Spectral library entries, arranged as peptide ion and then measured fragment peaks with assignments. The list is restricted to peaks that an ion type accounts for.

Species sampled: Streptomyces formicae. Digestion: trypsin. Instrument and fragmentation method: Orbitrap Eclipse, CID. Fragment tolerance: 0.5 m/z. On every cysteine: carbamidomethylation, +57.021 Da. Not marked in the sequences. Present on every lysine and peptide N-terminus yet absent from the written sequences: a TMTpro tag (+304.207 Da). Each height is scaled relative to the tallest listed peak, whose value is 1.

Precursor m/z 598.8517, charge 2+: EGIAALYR
mz[175.1]=0.099 y(1)
mz[321.2]=0.270 y(2)-NH3
mz[338.2]=0.193 y(2)
mz[434.3]=0.806 b(1)
mz[451.3]=0.280 y(3)
mz[491.3]=0.138 b(2)
mz[589.9]=0.673 prec-H2O^2+
mz[593.3]=0.206 y(5)
mz[604.3]=0.183 b(3)
mz[675.4]=0.438 b(4)
mz[706.4]=0.087 y(6)
mz[746.4]=0.971 b(5)
mz[763.5]=0.855 y(7)
mz[764.3]=0.076 y(7) 13C
mz[859.5]=1.000 b(6)
mz[994.6]=0.123 a(7)
mz[1022.6]=0.769 b(7)
mz[1023.6]=0.138 b(7) 13C
Reliability: 0.99

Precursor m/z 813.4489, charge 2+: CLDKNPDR
mz[387.2]=0.071 y(3)
mz[465.2]=0.082 b(1)
mz[467.2]=0.105 y(5)^2+
mz[693.3]=0.869 b(3)
mz[726.3]=0.216 b(7)^2+
mz[804.5]=0.550 prec-H2O^2+
mz[933.5]=1.000 y(5)
mz[934.5]=0.062 y(5) 13C
mz[1048.5]=0.048 y(6)
mz[1161.6]=0.102 y(7)
mz[1239.7]=0.272 b(5)
mz[1451.8]=0.759 b(7)
mz[1452.8]=0.126 b(7) 13C
Reliability: 0.99

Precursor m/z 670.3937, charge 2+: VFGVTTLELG
mz[633.0]=1.000 y(6)
mz[661.6]=0.085 prec-H2O^2+
mz[707.4]=0.038 b(4)
mz[771.4]=0.067 y(8)-H2O
mz[808.4]=0.018 b(5)
mz[909.5]=0.021 b(6)
mz[1022.6]=0.054 b(7)
mz[1151.7]=0.059 b(8)
Reliability: 0.99